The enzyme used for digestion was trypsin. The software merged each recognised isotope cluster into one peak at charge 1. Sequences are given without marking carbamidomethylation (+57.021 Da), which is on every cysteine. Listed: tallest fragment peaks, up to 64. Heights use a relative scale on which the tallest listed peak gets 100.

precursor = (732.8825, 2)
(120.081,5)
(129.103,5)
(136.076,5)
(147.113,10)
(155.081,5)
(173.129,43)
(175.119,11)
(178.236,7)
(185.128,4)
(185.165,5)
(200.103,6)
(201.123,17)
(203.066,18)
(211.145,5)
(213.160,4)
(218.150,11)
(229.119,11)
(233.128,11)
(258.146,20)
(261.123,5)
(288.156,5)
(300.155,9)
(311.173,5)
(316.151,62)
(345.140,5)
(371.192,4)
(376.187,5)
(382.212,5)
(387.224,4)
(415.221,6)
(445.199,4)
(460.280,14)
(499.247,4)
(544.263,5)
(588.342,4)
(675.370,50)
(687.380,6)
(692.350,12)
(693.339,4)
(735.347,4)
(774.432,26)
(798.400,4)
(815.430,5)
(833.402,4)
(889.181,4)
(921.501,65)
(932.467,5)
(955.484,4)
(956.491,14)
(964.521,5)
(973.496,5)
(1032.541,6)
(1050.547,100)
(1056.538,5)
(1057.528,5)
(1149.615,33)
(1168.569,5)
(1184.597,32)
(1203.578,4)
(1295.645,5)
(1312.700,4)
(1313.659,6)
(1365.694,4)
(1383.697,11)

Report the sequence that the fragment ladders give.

Precursor: m/z 732.8825; charge: 2+; neutral mass: 1463.750 Da.

y ions in order from the C-terminus, measured from water plus a proton (19.018):
y1 147.113: +128.095 = K
y2 218.150: +71.037 = A
y4 460.280: +242.130 = a gap that fits E + L/I, or K + N (order open)
y5 588.342: +128.062 = Q
y6 675.370: +87.028 = S
y7 774.432: +99.062 = V
y8 921.501: +147.069 = F
y9 1050.547: +129.046 = a gap consistent with E
y10 1149.615: +99.068 = V
Interval from the last y ion to the full peptide (MH+): 315.14 = a stretch that the mass alone does not identify

The b-ion series, read from the N-terminus, with a start of 1.007 (one proton):
b2 203.066: +202.059 = a gap that fits A + M, or D + S (order open)
b3 316.151: +113.085 = L/I
b4 415.221: +99.070 = V
b5 544.263: +129.042 = a gap consistent with E

From these steps alone: (202.059 Da)LV(129.042 Da)FVSQ(242.130 Da)AK. I and L are not distinguished.

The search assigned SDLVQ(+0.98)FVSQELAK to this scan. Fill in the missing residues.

SD accounts for the 202.059 gap (calc. 202.059).
Q(+0.98) accounts for the 129.042 gap (calc. 129.043).
EL accounts for the 242.130 gap (calc. 242.127).
Its calculated mass is 1463.751 Da, and the precursor gives 1463.750.

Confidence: 0.99
Fragment ions: 120.081 (F immonium) | 129.103 (y1-H2O) | 147.113 (y1) | 185.128 (internal-LA) | 185.165 (internal-LV-CO) | 201.123 (y2-NH3) | 203.066 (b2) | 213.160 (internal-LV) | 218.150 (y2) | 229.119 (internal-DL) | 288.156 (a3) | 316.151 (b3) | 345.140 (internal-SQE) | 371.192 (internal-QEL) | 376.187 (internal-VQ(+0.98)F) | 387.224 (a4) | 415.221 (b4) | 460.280 (y4) | 544.263 (b5) | 588.342 (y5) | 675.370 (y6) | 774.432 (y7) | 921.501 (y8) | 1032.541 (y9-H2O) | 1050.547 (y9) | 1149.615 (y10)